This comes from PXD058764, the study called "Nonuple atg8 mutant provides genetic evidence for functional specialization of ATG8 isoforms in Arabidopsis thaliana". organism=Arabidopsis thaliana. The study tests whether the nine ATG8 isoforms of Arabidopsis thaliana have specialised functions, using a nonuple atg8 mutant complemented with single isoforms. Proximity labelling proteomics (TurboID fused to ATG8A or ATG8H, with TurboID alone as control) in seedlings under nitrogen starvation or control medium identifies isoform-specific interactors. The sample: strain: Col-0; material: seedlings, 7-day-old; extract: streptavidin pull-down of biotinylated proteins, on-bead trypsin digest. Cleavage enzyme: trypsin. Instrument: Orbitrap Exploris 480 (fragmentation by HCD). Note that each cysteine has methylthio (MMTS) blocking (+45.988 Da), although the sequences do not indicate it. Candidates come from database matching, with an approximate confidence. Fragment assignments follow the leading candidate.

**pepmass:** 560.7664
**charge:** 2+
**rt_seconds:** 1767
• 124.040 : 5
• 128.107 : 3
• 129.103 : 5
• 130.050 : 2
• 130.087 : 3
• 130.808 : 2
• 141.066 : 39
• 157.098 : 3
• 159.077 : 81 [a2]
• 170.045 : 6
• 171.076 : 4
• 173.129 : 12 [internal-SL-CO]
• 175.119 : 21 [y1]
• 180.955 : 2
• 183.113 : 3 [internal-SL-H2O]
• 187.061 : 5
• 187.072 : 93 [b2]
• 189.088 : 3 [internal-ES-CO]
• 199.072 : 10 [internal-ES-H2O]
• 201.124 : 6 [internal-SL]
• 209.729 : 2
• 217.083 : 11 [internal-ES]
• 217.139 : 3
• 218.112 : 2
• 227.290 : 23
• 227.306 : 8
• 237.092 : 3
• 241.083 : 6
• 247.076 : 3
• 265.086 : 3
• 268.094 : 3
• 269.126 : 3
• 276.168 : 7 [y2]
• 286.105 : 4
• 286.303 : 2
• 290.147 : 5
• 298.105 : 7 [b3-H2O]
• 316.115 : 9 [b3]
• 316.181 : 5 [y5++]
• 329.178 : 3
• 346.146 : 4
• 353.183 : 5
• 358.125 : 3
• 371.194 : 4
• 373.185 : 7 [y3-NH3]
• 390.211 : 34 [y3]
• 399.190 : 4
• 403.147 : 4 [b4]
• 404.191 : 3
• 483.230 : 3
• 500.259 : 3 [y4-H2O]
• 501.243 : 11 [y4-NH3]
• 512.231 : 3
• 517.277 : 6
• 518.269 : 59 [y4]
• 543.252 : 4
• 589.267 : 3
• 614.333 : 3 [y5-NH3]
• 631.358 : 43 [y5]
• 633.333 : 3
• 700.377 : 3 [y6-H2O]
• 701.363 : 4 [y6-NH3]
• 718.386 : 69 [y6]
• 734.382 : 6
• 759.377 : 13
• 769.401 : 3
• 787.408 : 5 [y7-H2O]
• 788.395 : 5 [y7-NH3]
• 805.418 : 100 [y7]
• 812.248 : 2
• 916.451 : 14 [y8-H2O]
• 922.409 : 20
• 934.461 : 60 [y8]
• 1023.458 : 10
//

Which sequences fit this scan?
GEESSLQNTR, 0.99

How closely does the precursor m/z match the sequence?
The m/z calculates to 560.7651, so the error is +2.3 ppm.

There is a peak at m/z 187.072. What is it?
The annotation at m/z 187.072 is b2, which stands for the first 2 residues (GE), charge 1+.

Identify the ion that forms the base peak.
For m/z 805.418, the assignment is y7: the last 7 residues (SSLQNTR), charge 1+.

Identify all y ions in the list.
y1, y2, y3, y4, y5, y6, y7 and y8.